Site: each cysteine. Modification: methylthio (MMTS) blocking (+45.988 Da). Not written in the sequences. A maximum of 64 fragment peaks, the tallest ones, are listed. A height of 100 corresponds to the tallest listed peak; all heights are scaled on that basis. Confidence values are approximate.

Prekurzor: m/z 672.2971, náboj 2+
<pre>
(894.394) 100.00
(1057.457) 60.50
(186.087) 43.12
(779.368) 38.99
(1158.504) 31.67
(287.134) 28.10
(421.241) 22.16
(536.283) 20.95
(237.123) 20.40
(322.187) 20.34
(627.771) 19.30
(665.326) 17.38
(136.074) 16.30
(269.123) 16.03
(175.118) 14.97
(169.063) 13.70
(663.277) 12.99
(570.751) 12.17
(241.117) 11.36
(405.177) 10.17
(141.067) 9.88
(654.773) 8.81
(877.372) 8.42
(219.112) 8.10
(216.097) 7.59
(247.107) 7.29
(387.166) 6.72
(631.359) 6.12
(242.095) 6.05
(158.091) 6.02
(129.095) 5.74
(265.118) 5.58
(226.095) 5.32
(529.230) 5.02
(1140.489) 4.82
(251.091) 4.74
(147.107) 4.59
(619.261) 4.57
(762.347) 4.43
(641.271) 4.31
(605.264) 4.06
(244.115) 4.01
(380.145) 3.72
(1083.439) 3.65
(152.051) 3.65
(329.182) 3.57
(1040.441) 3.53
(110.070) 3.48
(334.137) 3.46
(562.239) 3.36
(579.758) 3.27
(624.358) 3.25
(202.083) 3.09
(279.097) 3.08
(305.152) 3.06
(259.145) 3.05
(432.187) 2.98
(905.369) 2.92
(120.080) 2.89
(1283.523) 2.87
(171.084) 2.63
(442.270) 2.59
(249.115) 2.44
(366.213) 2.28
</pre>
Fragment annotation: 175.118 -> y1 +R, 322.187 -> y2 +F, 536.283 -> y4 +DV, 665.326 -> y5 +E, 779.368 -> y6 +N, 894.394 -> y7 +D, 1057.457 -> y8 +Y, 529.230 -> y8++, 1158.504 -> y9 +T, 579.758 -> y9++, 186.087 -> b2 +AN, 287.134 -> b3 +T, 762.347 -> y6-NH3, 877.372 -> y7-NH3, 1140.489 -> y9-H2O, 570.751 -> y9-H2O++, 627.771 -> y10-H2O++, 169.063 -> b2-NH3, 269.123 -> b3-H2O, 432.187 -> b4-H2O, 158.091 -> a2, 216.097 -> int NT, 237.123 -> int TY-CO, 247.107 -> int TY-H2O, 265.118 -> int TY, 279.097 -> int YD, 380.145 -> int TYD, 120.080 -> imm. F, 136.074 -> imm. Y
Best candidate: ANTYDNEDVFR
Est. probability: 0.99
Calculated mass: 1342.5790 Da | Precursor mass error: +0.5 ppm | Bonds covered: 8 of 10

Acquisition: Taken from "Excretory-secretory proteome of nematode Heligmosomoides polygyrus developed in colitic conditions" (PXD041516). Species of origin: Heligmosomoides polygyrus bakeri. Sample conditions: material: excretory-secretory products; time: L4 stage (6 days post infection). Protease for the digest: trypsin. Mass spectrometer: LTQ Orbitrap Elite.